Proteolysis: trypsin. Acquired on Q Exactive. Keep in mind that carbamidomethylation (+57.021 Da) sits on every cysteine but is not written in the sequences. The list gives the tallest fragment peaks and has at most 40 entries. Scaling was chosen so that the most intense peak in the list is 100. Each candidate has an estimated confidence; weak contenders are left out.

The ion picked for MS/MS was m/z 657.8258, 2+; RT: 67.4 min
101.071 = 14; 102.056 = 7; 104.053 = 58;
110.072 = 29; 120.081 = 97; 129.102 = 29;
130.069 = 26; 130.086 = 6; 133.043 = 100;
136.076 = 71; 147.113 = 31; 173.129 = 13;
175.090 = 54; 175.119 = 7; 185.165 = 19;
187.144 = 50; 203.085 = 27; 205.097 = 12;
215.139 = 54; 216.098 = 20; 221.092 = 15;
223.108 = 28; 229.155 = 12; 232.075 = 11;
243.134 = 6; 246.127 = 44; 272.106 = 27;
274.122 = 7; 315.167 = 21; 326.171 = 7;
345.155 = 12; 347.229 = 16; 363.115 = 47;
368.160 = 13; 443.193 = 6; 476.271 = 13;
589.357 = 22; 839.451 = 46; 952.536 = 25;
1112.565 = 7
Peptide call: MACISYLETVK (confidence 99%)
Theoretical neutral mass: 1313.6359 Da
Matched intensity: 52%
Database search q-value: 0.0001
Annotated peaks: 102.06 immonium E | 104.05 immonium M | 129.10 y(1)-H2O | 130.09 y(1)-NH3 | 133.04 immonium C(cam) | 136.08 immonium Y | 147.11 y(1) | 175.09 a(2) | 203.09 b(2) | 229.16 y(2)-NH3 | 347.23 y(3) | 363.12 b(3) | 476.27 y(4) | 589.36 y(5) | 839.45 y(7) | 952.54 y(8) | 1112.57 y(9)